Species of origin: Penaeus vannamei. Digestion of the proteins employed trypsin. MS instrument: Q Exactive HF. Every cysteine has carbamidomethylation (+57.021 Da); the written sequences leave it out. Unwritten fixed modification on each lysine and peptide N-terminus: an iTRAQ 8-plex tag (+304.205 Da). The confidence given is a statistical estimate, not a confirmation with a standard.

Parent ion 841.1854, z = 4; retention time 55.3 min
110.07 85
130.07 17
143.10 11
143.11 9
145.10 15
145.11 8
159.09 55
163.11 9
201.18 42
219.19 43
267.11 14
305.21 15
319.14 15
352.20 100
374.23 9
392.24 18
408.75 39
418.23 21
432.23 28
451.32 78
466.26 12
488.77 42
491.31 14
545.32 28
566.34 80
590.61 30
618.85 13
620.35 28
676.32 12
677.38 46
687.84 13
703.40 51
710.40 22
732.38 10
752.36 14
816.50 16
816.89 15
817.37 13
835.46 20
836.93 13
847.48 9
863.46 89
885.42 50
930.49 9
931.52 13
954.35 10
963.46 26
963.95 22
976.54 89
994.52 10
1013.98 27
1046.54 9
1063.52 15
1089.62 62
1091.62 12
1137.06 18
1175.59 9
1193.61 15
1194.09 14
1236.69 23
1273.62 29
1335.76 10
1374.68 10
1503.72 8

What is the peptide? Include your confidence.
SVEGWILFVTGVHEEAQEDDIHDK
Probability: 99%

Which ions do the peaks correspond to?
immonium H (110.07), immonium W (159.09), int HE (267.11), intact tag (305.21), y3^2 (352.20), b1 (392.24), y4^2 (408.75), y1 (451.32), y5^2 (466.26), b2 (491.31), y2 (566.34), y12^3 (590.61), b3 (620.35), y15^3 (676.32), b4 (677.38), y9^2 (687.84), y3 (703.40), y10^2 (752.36), y4 (816.50), y11^2 (816.89), a5 (835.46), precursor-17^4 (836.93), b5 (863.46), y12^2 (885.42), y5 (931.52), y14^2 (963.46), b6 (976.54), b15^2 (994.52), y15^2 (1013.98), y6 (1046.54), y16^2 (1063.52), b7 (1089.62), y17^2 (1137.06), y7 (1175.59), b8 (1236.69), b20^2 (1273.62), b9 (1335.76), y9 (1374.68), y10 (1503.72)

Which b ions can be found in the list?
b1, b2, b3, b4, b5, b6, b7, b8, b9, b15 and b20.